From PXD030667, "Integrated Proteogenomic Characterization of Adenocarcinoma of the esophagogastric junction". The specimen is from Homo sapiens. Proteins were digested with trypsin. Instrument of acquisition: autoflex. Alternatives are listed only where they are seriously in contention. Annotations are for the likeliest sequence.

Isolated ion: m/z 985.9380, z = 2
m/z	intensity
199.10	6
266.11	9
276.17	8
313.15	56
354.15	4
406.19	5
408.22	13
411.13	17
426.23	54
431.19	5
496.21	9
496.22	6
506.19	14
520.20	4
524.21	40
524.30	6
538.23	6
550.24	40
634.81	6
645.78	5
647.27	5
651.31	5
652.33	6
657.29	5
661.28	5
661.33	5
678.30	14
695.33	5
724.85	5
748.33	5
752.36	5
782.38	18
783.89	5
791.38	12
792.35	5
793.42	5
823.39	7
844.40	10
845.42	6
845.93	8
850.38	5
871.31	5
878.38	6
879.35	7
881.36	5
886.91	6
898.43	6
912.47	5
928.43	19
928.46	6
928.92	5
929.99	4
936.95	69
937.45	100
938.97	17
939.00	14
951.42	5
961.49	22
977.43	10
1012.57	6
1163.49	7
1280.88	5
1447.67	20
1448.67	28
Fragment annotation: 406.19 -> y4 | 550.24 -> y6 | 678.30 -> y7 | 791.38 -> y8 | 961.49 -> y10 | 1447.67 -> y14 | 411.13 -> b3 | 524.21 -> b4 | 879.35 -> b7 | 661.28 -> y7-NH3 | 313.15 -> b3-H3PO4 | 426.23 -> b4-H3PO4 | 506.19 -> b4-H2O | 652.33 -> b6-H3PO4 | 1163.49 -> b10-NH3 | 936.95 -> prec-H3PO4^2 | 977.43 -> prec-NH3^2 | 431.19 -> internal-EMGL | 657.29 -> internal-PEEMGL | 937.45 -> prec-H3PO4^2 M+1 | 1448.67 -> y14 M+1
First choice: S(+79.97)DKLPEEMGLLQGSSGDK
Assignment confidence: 99%
PTMs: phosphorylation on S1 | Monoisotopic mass: 1969.8704 Da | Error: -4.5 ppm | Share of listed intensity explained: 64% | Bonds covered: 8 of 17 | Protein: Cell surface glycoprotein MUC18 (MCAM, P43121) | Location: 614-631 | Order not fixed by the main ion series: S1-K3, P5-E7, G9-L10, G13-S14, S15-K18